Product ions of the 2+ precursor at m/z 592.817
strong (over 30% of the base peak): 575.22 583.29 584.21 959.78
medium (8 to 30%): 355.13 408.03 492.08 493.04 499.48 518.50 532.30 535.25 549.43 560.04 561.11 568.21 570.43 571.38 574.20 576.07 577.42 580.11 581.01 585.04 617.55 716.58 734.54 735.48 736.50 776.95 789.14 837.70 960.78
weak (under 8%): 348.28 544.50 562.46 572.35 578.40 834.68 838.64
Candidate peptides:
#1 PQGGEVVAVGSGK (99%)
Matched intensity: 36%; Stretches of unproven order: G3-E5, A8-V9, G10-K13
Peak annotations: y4 348.28, y6 518.50, y7 617.55, y8 716.58, y11 959.78, y12^2+ 544.50, b9 837.70, precursor-H2O^2+ 584.21, b9 iso1 838.64, y11 iso1 960.78

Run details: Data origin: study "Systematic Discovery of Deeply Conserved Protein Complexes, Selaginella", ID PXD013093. Organism: Selaginella moellendorffii. The sample: run type: fraction series; material: green tissue; extract: native protein extract, size exclusion chromatography; fraction: SEC fraction 23. Digestion protease: trypsin. Recorded on Orbitrap Fusion Lumos. Fragment tolerance: 0.5 m/z.